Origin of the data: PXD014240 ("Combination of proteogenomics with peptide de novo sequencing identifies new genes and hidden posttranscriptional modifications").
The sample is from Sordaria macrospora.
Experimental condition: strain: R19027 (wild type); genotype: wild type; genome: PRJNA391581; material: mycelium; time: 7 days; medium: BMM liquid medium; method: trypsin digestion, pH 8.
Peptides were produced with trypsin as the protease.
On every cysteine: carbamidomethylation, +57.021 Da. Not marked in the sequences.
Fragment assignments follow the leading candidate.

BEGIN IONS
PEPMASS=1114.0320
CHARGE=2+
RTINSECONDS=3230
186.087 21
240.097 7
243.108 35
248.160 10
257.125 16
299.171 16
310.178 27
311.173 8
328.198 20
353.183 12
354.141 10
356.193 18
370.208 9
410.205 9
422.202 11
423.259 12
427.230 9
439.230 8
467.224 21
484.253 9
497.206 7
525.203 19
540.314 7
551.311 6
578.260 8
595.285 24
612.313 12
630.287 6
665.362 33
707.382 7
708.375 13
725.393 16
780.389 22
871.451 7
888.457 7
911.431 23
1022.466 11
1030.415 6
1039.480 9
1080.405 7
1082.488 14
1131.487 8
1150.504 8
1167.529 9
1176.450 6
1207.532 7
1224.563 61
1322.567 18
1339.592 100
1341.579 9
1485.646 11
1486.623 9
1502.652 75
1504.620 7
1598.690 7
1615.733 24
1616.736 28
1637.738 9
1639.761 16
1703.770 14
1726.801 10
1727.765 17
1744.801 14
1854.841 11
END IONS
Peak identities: {"b2": 186.087, "b3": 243.108, "int(QQ)": 257.125, "int(QGI)": 299.171, "y2": 310.178, "a4": 328.198, "b4": 356.193, "int(IQQ)": 370.208, "y3": 423.259, "int(QGIQ)": 427.230, "b5-NH3": 467.224, "b5": 484.253, "y4": 551.311, "b6-NH3": 595.285, "b6": 612.313, "y5": 665.362, "b7-H2O": 707.382, "b7-NH3": 708.375, "b7": 725.393, "y6": 780.389, "b8": 888.457, "y7": 911.431, "y8-NH3": 1022.466, "y8": 1039.480, "y9-NH3": 1150.504, "y9": 1167.529, "y10-NH3": 1207.532, "y10": 1224.563, "y11-NH3": 1322.567, "y11": 1339.592, "y12-NH3": 1485.646, "y12": 1502.652, "y13-NH3": 1598.690, "y13": 1615.733, "y13 isotope": 1616.736, "y15-NH3": 1854.841}
What it could be: {"GQGIQQLYN[Deamidated]GQQMDNQLYK": 0.99}
Elemental formula: C95H147N27O33S | Calculated mass: 2226.0375 Da | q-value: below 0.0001 | Species: Sordaria macrospora | Observed mass: 2226.049 Da | Order not fixed by the main ion series: G1-Q2, Y18-K19